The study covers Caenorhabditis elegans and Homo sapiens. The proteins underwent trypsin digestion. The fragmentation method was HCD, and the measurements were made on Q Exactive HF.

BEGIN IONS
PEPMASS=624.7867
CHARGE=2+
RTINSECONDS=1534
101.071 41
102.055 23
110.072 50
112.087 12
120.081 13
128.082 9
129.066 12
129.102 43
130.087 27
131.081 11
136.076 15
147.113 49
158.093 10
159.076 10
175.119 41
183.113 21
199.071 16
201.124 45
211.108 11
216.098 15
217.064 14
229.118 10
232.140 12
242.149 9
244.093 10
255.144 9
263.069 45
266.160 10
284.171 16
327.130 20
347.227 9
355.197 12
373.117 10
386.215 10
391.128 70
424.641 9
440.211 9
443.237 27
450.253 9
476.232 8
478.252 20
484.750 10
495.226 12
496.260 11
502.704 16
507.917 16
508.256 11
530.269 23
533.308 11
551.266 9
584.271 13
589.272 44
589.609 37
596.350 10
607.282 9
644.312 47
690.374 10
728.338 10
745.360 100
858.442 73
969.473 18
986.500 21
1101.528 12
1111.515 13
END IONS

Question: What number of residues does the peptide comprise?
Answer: Length: 12 residues.

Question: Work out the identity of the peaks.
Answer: 745.360 (y8), 858.442 (y9), 391.128 (b3), 644.312 (y7), 263.069 (b2), 101.071 (imm(Q)), 175.119 (y1), 443.237 (y5), 530.269 (y6), 986.500 (y10), 327.130 (b3-CH4SO), 969.473 (y10-NH3), 199.071 (b2-CH4SO), 216.098 (internal-TN), 112.087 (imm(R-NH3)), 1101.528 (y11), 484.750 (y10-H2O^2+), 158.093 (y1-NH3), 728.338 (y8-NH3), 244.093 (internal-DQ), 386.215 (y4), 373.117 (b3-H2O), 255.144 (y2-NH3), 242.149 (internal-QL), 551.266 (y11^2+), 440.211 (b4-CH4SO)

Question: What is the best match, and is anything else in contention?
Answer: M[Oxidation]DQLTNSGGGPR (confident)

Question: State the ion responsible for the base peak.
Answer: Ion: y8. m/z: 745.360. Corresponds to the last 8 residues (TNSGGGPR), charge 1+.

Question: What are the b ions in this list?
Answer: b2 and b3.